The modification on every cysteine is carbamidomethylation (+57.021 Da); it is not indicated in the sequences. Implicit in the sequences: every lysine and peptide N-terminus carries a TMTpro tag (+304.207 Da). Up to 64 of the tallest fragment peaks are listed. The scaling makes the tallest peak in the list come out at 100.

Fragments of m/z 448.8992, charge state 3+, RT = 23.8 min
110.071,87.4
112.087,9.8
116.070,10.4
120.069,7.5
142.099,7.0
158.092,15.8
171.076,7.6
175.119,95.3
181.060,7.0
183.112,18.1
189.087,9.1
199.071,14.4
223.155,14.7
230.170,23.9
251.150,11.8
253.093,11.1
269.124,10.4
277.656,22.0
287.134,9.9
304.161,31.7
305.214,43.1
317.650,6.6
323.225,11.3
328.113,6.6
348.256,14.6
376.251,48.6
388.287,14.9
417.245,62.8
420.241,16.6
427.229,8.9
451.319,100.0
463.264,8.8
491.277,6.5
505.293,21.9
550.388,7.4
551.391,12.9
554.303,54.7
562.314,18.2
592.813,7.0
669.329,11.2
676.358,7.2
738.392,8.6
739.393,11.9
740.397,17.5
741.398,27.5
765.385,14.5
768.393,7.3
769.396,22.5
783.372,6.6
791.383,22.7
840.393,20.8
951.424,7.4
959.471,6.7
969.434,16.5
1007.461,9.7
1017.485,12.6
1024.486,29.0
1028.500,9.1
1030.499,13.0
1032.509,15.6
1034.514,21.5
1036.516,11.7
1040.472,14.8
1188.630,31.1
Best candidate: AEGNDHIER (prob. 99%)
PTMs: only the fixed ones
Calculated monoisotopic mass: 1343.6754 Da
Precursor error: +0.3 ppm
Protein: BOS complex subunit NOMO1 (Nomo1, Q6GQT9)
Protein positions: 1012-1020
Organism: Mus musculus
Residues whose order the peaks leave open: none
Ion assignments:
immonium H: 110.071
immonium R-NH3: 112.087
y1-NH3: 158.092
y1: 175.119
internal-HI-CO: 223.155
internal-HI: 251.150
internal-DH: 253.093
y4²⁺: 277.656
y2-NH3: 287.134
y2: 304.161
whole tag: 305.214
a1: 348.256
b1: 376.251
y3: 417.245
b2: 505.293
y4: 554.303
b3: 562.314
y5: 669.329
b4: 676.358
y6: 783.372
b5: 791.383
y7: 840.393
y8-H2O: 951.424
y8: 969.434

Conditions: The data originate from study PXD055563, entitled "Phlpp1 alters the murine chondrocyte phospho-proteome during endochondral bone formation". Species: Mus musculus. Recorded for this sample: material: chondrocytes; extract: total protein (unenriched); fraction: 05. Protease used: trypsin. MS used: Orbitrap Fusion Lumos.